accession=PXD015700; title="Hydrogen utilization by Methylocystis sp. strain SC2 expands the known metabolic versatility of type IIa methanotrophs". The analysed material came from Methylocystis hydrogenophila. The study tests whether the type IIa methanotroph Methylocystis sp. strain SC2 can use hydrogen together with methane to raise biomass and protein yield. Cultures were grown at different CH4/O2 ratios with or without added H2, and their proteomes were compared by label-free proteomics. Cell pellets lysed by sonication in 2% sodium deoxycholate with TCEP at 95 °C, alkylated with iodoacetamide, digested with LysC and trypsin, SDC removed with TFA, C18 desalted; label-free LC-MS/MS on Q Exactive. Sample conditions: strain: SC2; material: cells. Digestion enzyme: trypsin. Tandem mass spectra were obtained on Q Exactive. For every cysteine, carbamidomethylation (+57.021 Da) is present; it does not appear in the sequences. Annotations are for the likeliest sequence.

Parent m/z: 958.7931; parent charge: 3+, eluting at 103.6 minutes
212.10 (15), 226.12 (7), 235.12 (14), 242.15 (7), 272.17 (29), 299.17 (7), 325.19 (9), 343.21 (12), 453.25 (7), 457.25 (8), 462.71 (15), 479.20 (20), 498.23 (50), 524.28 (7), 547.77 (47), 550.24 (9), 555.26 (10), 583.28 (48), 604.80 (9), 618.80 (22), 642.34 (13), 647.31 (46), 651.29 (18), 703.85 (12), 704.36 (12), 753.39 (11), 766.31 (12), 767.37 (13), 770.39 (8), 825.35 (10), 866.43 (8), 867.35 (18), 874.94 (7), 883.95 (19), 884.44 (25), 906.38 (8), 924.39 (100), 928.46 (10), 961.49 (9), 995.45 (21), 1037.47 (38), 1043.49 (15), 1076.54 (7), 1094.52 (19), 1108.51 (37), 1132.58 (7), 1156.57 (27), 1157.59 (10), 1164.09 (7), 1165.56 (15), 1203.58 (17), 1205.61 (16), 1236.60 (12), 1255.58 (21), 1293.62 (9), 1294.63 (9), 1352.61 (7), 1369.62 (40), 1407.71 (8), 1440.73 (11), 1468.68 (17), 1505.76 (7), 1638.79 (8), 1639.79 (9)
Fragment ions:
479.20: y(4)
550.24: y(5)
651.29: y(6)
766.31: y(7)
867.35: y(8)
924.39: y(9)
1037.47: y(10)
1108.51: y(11)
1255.58: y(12)
1369.62: y(13)
1468.68: y(14)
1638.79: y(16)
235.12: b(2)
825.35: b(10)
462.71: b(11)²⁺
995.45: b(12)
498.23: b(12)²⁺
1094.52: b(13)
547.77: b(13)²⁺
1165.56: b(14)
583.28: b(14)²⁺
1236.60: b(15)
618.80: b(15)²⁺
1293.62: b(16)
647.31: b(16)²⁺
703.85: b(17)²⁺
1505.76: b(18)
753.39: b(18)²⁺
883.95: b(20)²⁺
906.38: y(9)-H2O
874.94: b(20)-H2O²⁺
212.10: internal PGG
242.15: internal AVA
299.17: internal VAAG
704.36: b(17)²⁺ iso1
884.44: b(20)²⁺ iso1
1294.63: b(16) iso1
1639.79: y(16) iso1
Top hit: HPGGSSSGSAVAVAAGLVNFAIGTDTAGSCR
ID confidence: very high
PTMs: only the fixed ones
Theoretical neutral mass: 2873.3726 Da
Error: -5.3 ppm
Intensity explained: 74%
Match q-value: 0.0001
Precursor neutral mass: 2873.357 Da